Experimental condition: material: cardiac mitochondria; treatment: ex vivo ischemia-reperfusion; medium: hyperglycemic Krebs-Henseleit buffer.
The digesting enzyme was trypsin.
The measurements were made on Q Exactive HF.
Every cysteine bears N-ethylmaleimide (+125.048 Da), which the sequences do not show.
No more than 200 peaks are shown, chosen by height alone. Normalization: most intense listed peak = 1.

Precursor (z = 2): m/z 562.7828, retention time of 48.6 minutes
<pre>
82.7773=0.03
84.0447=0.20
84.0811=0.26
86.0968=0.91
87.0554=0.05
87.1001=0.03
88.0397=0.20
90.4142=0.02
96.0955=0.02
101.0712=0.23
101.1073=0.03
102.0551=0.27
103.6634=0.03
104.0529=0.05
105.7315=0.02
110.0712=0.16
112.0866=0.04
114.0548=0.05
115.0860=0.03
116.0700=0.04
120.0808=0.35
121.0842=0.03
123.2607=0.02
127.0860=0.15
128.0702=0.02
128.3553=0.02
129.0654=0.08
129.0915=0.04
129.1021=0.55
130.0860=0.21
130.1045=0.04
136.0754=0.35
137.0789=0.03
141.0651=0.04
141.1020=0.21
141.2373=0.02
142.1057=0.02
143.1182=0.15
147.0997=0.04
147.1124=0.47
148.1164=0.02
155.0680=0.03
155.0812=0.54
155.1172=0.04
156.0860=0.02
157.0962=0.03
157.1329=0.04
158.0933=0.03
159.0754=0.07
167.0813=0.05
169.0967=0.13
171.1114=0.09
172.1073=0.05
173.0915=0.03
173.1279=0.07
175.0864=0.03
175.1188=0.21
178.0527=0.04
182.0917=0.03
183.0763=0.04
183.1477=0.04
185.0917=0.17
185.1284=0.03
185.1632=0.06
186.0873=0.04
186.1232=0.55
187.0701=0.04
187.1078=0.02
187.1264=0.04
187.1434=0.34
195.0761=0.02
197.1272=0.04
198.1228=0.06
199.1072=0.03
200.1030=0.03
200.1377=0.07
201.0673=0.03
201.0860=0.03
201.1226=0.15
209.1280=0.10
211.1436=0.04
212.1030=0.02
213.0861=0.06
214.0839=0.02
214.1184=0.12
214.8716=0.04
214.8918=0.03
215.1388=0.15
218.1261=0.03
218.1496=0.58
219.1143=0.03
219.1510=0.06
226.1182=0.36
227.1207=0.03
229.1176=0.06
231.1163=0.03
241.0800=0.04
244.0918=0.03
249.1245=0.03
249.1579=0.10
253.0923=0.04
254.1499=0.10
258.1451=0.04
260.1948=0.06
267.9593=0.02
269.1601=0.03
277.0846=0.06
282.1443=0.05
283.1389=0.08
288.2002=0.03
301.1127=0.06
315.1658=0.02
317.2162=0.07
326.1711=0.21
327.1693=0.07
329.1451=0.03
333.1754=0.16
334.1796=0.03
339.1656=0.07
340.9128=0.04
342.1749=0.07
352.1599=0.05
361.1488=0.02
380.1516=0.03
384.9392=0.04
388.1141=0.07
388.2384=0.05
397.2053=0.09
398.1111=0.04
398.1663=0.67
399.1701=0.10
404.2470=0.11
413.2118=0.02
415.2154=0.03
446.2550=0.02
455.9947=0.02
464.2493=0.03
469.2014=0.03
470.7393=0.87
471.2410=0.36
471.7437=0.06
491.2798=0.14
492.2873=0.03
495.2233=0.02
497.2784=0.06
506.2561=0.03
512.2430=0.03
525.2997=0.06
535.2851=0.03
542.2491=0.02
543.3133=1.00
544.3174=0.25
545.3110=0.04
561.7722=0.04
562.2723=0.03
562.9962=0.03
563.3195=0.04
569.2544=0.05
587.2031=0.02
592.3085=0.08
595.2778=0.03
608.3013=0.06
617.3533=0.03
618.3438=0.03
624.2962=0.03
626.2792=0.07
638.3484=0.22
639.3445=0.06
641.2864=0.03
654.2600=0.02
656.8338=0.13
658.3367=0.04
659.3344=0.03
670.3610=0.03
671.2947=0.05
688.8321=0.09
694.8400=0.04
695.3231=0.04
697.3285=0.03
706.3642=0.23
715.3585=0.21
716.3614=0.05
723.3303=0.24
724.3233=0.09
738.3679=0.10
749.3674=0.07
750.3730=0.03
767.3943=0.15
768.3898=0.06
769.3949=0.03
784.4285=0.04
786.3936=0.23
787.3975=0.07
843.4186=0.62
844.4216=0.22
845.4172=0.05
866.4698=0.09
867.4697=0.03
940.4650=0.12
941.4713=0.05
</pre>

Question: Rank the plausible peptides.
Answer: (ac)-AAPGAGDPLDAK, confident

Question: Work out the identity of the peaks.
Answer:
147.1124  y1
218.1496  y2
333.1754  y3
446.2550  y4
543.3133  y5
658.3367  y6
715.3585  y7
786.3936  y8
843.4186  y9
940.4650  y10
470.7393  y10++
506.2561  y11++
114.0548  b1
185.0917  b2
282.1443  b3
339.1656  b4
129.1021  y1-H2O
130.0860  y1-NH3
200.1377  y2-H2O
201.1226  y2-NH3
315.1658  y3-H2O
525.2997  y5-H2O
413.2118  y9-H2O++
167.0813  b2-H2O
157.0962  a2
254.1499  a3
186.0873  internal GAG
226.1182  internal APG
244.0918  internal AGD
283.1389  internal PGAG
301.1127  internal GAGD
326.1711  internal DPL
397.2053  internal PLDA
398.1663  internal PGAGD
84.0811  imm K-NH3
86.0968  imm L/I
88.0397  imm D
101.1073  imm K
87.1001  imm L/I isotope
130.1045  y1-H2O isotope
148.1164  y1 isotope
219.1510  y2 isotope
227.1207  internal APG isotope
334.1796  y3 isotope
399.1701  internal PGAGD isotope
471.2410  y10++ isotope
471.7437  y10++ 2nd isotope
544.3174  y5 isotope
659.3344  y6 isotope
716.3614  y7 isotope
787.3975  y8 isotope
844.4216  y9 isotope
845.4172  y9 2nd isotope
941.4713  y10 isotope
Probable co-eluting peptide: NVQAEEM(ox)VEFSSGLK/3 at m/z 561.93, with b2 214.1184, y2 260.1948, y3 317.2162, b3 342.1749, y4 404.2470, y5 491.2798, y6 638.3484, b6 671.2947, y7 767.3943